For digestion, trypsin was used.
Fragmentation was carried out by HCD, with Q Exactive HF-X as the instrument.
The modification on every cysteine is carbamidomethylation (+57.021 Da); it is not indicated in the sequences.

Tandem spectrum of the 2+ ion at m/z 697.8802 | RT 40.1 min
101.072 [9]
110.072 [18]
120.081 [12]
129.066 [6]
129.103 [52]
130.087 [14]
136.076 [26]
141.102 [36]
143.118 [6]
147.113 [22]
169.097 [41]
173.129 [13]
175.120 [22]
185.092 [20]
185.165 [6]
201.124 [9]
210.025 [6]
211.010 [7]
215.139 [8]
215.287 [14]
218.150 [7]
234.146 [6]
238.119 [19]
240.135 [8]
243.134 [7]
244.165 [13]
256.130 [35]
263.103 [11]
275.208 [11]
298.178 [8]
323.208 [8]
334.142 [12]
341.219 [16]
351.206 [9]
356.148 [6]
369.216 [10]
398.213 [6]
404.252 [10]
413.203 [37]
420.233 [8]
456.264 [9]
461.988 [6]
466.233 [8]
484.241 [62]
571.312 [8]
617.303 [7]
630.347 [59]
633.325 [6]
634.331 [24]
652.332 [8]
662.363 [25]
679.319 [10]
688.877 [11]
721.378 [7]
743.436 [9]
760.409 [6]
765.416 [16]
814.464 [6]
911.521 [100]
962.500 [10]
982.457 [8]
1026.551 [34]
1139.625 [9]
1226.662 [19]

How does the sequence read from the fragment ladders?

From precursor m/z 697.8802 and charge 2+, the neutral mass comes to 1393.746 Da.

y series | from C-terminus | start H2O + H+ (19.018):
y1 147.113: +128.095 = K
y2 275.208: +128.095 = K
y3 404.252: +129.044 = E
y5 630.347: +226.095 = a mass that would fit E + P
y6 743.436: +113.089 = L/I
y7 814.464: +71.028 = A
y8 911.521: +97.057 = P
y9 1026.551: +115.030 = D
y10 1139.625: +113.074 = L/I
y11 1226.662: +87.037 = S
Gap from the last y ion to MH+: 168.09 = a mass that would fit A + P

b ions: N-terminus first, starting mass one proton (1.007):
b2 169.097: +168.090 = a mass that would fit A + P
b3 256.130: +87.033 = S
b4 369.216: +113.086 = L/I
b5 484.241: +115.025 = D
b7 652.332: +168.091 = a mass that would fit A + P
b8 765.416: +113.084 = L/I

Putting the steps together: [gap 168.090]SLDPAL[gap 226.095]EKK. This is not a full sequence. Any L could be I.

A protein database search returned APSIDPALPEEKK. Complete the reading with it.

Gap 168.090 -> AP (168.090)
Gap 226.095 -> PE (226.095)
Its calculated mass is 1393.745 Da, and the precursor gives 1393.746.

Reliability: confident, 99%
Ion assignments: 911.52: y8; 484.24: b5; 630.35: y5; 129.10: y1-H2O; 169.10: b2; 413.20: int PSID; 141.10: a2; 256.13: b3; 1026.55: y9; 662.36: y12^2; 147.11: y1; 185.09: int PS; 238.12: b3-H2O; 1226.66: y11; 341.22: a4; 765.42: b8; 130.09: y1-NH3; 173.13: int SI-CO; 275.21: y2; 688.88: p-H2O^2; 369.22: b4; 404.25: y3; 351.21: b4-H2O; 456.26: y8^2; 743.44: y6; 201.12: int SI; 1139.63: y10; 466.23: b5-H2O; 298.18: int PSI; 652.33: b7; 356.15: int PEE; 814.46: y7